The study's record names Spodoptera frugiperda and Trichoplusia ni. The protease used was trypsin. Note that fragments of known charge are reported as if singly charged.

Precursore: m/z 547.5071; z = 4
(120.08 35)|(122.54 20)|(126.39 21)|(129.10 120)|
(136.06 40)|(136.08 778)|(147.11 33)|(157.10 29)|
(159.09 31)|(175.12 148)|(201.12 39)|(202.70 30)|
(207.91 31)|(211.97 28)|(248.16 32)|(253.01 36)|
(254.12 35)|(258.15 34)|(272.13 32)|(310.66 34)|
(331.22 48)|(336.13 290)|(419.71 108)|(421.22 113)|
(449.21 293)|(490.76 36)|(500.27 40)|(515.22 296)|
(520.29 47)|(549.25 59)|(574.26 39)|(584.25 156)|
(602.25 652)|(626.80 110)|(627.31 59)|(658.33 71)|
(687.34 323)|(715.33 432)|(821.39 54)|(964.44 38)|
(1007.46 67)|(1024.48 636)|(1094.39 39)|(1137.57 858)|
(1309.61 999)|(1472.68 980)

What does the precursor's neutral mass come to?
2185.999 Da, where the mass equals 4 times (m/z − 1.00728).

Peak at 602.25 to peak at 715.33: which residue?
Subtraction gives 113.08, which matches the residue mass of leucine or isoleucine (L/I) (113.08).

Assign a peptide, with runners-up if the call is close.
GRADDSIYGDIGEYSAGERR - near certain

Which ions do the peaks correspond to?
136.08	imm. Y
175.12	y1
201.12	internal SI
331.22	y2
419.71	y7++
515.22	b5
574.26	a6
584.25	b6-H2O
602.25	b6
626.80	y11++
658.33	y6-NH3
687.34	a7
715.33	b7
821.39	y7-NH3
1007.46	y9-NH3
1024.48	y9
1137.57	y10
1309.61	y12
1472.68	y13

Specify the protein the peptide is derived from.
Protein Red (LOC113494333, A0A7E5VJI1, Trichoplusia ni), residues 311 to 330.

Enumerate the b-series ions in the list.
b5, b6 and b7.